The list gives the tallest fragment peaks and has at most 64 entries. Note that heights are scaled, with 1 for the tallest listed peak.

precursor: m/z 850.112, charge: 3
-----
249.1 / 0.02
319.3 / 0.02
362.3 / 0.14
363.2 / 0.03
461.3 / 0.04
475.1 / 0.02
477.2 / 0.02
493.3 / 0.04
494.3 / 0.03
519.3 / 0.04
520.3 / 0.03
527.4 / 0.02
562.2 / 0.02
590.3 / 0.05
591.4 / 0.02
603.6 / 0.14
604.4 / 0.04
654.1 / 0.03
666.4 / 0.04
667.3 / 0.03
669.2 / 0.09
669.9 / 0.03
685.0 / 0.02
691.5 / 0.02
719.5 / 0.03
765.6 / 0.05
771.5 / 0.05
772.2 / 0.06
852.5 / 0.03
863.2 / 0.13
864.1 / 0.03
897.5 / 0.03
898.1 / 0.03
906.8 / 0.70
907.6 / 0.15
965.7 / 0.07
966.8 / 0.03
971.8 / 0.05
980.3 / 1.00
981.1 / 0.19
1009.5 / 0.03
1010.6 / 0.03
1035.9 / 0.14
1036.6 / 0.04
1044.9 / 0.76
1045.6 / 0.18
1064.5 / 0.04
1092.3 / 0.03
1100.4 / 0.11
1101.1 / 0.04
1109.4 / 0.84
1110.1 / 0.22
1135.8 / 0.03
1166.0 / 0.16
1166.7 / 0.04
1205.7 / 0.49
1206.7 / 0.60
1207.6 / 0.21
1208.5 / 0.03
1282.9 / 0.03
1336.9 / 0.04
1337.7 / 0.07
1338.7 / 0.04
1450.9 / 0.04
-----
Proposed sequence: AFIEEFSNNDVFAVITSHLGPLK
Est. probability: 0.99
Share of listed intensity explained: 54%
Bond coverage: 13 of 22
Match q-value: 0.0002
Protein match: Endonuclease MutS2 (mutS2, A0A1Z3NA11)
Position in protein: 426-448
Organism: Bdellovibrio bacteriovorus
Observed mass: 2547.314 Da
Ions assigned:
-----
249.1 / 0.02 ?
319.3 / 0.02 ?
362.3 / 0.14 ?
363.2 / 0.03 ?
461.3 / 0.04 b4
475.1 / 0.02 ?
477.2 / 0.02 ?
493.3 / 0.04 ?
494.3 / 0.03 ?
519.3 / 0.04 ?
520.3 / 0.03 ?
527.4 / 0.02 y5
562.2 / 0.02 ?
590.3 / 0.05 b5
591.4 / 0.02 b5 13C
603.6 / 0.14 ?
604.4 / 0.04 ?
654.1 / 0.03 ?
666.4 / 0.04 ?
667.3 / 0.03 ?
669.2 / 0.09 ?
669.9 / 0.03 ?
685.0 / 0.02 ?
691.5 / 0.02 y13^2
719.5 / 0.03 ?
765.6 / 0.05 ?
771.5 / 0.05 ?
772.2 / 0.06 ?
852.5 / 0.03 y8
863.2 / 0.13 y16^2
864.1 / 0.03 ?
897.5 / 0.03 ?
898.1 / 0.03 ?
906.8 / 0.70 y17^2
907.6 / 0.15 ?
965.7 / 0.07 y9
966.8 / 0.03 y9 13C
971.8 / 0.05 ?
980.3 / 1.00 y18^2
981.1 / 0.19 ?
1009.5 / 0.03 ?
1010.6 / 0.03 ?
1035.9 / 0.14 y19-18^2 or y19-17^2
1036.6 / 0.04 ?
1044.9 / 0.76 y19^2
1045.6 / 0.18 ?
1064.5 / 0.04 y10
1092.3 / 0.03 ?
1100.4 / 0.11 y20-18^2 or y20-17^2
1101.1 / 0.04 ?
1109.4 / 0.84 y20^2
1110.1 / 0.22 ?
1135.8 / 0.03 y11
1166.0 / 0.16 y21^2
1166.7 / 0.04 ?
1205.7 / 0.49 ?
1206.7 / 0.60 ?
1207.6 / 0.21 ?
1208.5 / 0.03 ?
1282.9 / 0.03 y12
1336.9 / 0.04 ?
1337.7 / 0.07 ?
1338.7 / 0.04 ?
1450.9 / 0.04 ?
-----

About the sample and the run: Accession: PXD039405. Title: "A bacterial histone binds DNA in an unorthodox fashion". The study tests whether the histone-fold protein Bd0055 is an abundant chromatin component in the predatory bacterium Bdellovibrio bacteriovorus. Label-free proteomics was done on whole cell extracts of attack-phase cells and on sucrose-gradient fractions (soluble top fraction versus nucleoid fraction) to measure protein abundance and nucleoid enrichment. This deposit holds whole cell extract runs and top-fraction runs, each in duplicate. The protease here was trypsin. These are CID spectra. Fragment tolerance: 0.5 m/z.